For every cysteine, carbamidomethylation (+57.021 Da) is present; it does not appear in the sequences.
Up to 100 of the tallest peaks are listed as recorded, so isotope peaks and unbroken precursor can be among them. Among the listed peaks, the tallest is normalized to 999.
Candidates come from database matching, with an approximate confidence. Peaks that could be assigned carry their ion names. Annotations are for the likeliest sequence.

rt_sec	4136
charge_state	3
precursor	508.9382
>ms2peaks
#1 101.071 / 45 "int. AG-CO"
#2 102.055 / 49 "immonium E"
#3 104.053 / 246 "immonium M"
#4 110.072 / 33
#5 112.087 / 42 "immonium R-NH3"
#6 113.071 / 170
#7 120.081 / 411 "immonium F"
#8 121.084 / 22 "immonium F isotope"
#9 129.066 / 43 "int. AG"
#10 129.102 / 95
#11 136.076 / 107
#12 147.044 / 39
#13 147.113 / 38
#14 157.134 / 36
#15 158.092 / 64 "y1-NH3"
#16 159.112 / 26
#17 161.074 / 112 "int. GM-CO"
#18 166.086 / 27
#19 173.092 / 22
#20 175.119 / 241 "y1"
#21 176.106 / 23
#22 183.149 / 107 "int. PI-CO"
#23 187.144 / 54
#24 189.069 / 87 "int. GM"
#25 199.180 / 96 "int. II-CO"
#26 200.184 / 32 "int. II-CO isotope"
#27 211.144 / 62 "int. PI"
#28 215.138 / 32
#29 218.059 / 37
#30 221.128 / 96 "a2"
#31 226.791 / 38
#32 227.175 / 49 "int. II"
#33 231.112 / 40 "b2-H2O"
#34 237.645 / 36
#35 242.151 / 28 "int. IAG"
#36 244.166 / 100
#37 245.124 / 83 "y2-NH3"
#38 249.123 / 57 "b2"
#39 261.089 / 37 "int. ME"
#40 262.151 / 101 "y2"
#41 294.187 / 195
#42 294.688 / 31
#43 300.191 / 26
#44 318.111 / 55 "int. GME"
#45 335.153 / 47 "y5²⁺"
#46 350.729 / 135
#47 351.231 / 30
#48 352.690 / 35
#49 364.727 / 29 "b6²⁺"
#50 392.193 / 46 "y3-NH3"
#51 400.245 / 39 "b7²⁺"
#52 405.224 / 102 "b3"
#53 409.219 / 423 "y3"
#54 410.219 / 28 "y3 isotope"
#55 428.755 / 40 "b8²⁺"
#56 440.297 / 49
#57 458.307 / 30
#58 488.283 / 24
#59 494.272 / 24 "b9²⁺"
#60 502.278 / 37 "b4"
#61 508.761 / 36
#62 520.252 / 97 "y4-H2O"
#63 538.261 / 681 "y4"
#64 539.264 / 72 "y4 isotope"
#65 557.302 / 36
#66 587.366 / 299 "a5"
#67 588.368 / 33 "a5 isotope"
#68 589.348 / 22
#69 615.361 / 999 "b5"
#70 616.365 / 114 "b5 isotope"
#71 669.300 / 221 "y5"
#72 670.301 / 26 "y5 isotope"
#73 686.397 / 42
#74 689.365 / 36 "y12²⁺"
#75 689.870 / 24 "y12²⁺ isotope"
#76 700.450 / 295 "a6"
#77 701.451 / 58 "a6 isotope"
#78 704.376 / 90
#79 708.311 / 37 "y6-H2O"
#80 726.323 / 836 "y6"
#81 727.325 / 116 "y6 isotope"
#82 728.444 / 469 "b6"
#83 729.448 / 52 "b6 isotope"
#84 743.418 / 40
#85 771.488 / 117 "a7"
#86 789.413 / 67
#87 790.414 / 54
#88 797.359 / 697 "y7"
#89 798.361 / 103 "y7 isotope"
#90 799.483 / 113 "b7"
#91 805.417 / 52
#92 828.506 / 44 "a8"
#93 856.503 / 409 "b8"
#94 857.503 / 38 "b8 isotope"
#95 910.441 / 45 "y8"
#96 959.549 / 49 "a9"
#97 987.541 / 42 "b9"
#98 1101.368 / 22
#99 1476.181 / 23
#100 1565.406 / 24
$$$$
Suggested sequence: FTRPIIAGMEFSR (0.99)
PTMs: none; Chemical formula: C69H109N19O18S; Explained intensity: 82%; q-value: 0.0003; Observed mass: 1523.793 Da; Order taken from the database: none

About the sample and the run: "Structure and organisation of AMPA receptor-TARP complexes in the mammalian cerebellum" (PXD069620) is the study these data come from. Taxonomy: Sus scrofa domesticus. Experimental condition: material: cerebellar synaptosome AMPA receptor complexes; treatment: GluA4 nanobody (Nb74) pull-down. Digested with trypsin. Note that the data were acquired on Q Exactive Plus with HCD fragmentation.